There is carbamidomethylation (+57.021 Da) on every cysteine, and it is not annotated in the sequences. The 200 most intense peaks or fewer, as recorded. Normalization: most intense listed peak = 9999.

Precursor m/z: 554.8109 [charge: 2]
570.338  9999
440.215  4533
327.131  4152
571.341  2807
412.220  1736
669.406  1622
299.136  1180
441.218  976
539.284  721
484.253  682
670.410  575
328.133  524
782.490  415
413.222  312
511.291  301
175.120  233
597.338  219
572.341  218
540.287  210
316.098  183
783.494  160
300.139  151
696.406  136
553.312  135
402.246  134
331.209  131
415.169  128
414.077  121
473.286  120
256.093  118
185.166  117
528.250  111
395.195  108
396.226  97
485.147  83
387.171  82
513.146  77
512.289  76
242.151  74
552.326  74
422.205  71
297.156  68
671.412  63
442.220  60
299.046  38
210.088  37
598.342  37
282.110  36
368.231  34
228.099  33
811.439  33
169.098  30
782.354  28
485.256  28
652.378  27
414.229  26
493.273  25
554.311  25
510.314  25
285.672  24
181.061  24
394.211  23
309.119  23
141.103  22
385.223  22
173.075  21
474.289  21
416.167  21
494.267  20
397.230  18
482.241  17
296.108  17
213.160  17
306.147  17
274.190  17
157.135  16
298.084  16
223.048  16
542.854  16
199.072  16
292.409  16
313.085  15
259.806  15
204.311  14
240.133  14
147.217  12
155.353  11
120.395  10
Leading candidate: (-17.03)-QSGALVPAAGVR, almost certain, 99%
Mods: cyclisation to pyroglutamate on the N-terminus | Calculated monoisotopic mass: 1107.6037 Da | Error: +3.2 ppm | Explained intensity: 92% | Backbone bonds with an ion: 10 of 11
Labelled peaks: 141.103 is internal PA-28 | 169.098 is internal PA | 175.120 is y1 | 181.061 is b2-18 | 185.166 is internal LV-28 | 199.072 is b2 | 213.160 is internal LV | 228.099 is a3 | 240.133 is internal PAA | 242.151 is internal GAL | 256.093 is b3 | 274.190 is y2 | 285.672 is y6^2 | 297.156 is internal PAAG | 299.136 is a4 | 300.139 is a4 13C | 309.119 is b4-18 | 327.131 is b4 | 328.133 is b4 13C | 331.209 is y3 | 385.223 is y4-17 | 396.226 is internal PAAGV | 397.230 is internal PAAGV 13C | 402.246 is y4 | 412.220 is a5 | 413.222 is a5 13C | 414.229 is a5 13C2 | 422.205 is b5-18 | 440.215 is b5 | 441.218 is b5 13C | 442.220 is b5 13C2 | 473.286 is y5 | 474.289 is y5 13C | 511.291 is a6 | 539.284 is b6 | 540.287 is b6 13C | 570.338 is y6 | 571.341 is y6 13C | 572.341 is y6 13C2 | 652.378 is y7-17 | 669.406 is y7 | 670.410 is y7 13C | 671.412 is y7 13C2 | 782.490 is y8 | 783.494 is y8 13C

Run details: The sample was taken from Homo sapiens. Digestion of the proteins employed trypsin. Ion dissociation was performed by HCD.